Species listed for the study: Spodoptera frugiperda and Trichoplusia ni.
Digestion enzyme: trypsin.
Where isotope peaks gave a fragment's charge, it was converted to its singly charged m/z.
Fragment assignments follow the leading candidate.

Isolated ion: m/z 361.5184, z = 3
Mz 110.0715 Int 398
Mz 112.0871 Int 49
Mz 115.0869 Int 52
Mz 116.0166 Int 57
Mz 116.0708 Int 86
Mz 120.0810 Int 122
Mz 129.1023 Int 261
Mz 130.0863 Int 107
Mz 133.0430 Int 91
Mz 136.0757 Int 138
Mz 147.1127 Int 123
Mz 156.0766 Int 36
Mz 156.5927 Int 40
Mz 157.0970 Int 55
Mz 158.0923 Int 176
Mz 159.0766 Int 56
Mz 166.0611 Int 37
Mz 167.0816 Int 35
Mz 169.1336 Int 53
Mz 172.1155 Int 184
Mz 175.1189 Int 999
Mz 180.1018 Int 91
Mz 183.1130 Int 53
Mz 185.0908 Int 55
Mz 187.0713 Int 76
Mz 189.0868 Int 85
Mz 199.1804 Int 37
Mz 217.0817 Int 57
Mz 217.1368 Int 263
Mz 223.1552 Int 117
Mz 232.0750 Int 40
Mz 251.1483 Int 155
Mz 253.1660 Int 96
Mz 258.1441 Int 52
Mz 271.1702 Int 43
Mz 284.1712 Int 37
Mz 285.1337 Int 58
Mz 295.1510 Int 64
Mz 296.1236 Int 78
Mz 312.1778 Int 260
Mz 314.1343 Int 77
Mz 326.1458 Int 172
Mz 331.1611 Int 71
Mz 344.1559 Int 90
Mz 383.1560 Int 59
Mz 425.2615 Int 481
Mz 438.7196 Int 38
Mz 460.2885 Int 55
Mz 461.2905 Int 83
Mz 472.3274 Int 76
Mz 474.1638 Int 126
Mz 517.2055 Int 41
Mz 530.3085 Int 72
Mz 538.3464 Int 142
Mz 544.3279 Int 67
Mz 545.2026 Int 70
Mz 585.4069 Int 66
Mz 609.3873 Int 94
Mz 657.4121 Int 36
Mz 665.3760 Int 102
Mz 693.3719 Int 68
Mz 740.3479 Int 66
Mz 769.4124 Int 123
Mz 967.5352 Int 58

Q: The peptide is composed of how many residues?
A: Residue count: 9.

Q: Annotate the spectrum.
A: 175.1189: y1+, 312.1778: y2+, 156.5927: y2++, 425.2615: y3+, 538.3464: y4+, 609.3873: y5+, 769.4124: y6+, 185.0908: b2+, 314.1343: b3+, 474.1638: b4+, 545.2026: b5+, 158.0923: y1-NH3+, 295.1510: y2-NH3+, 167.0816: b2-H2O+, 296.1236: b3-H2O+, 157.0970: a2+, 517.2055: a5+, 189.0868: int. SE-CO, 217.0817: int. SE, 223.1552: int. LH-CO, 232.0750: int. C[Carbamidomethyl]A, 251.1483: int. LH, 110.0715: imm. H, 112.0871: imm. R-NH3, 133.0430: imm. C(cam)

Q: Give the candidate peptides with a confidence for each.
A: PSEC[Carbamidomethyl]AILHR, 0.99

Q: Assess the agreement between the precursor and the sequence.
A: Theoretical m/z 361.5186; mass error -0.5 ppm.

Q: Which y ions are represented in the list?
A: y1, y2, y3, y4, y5 and y6.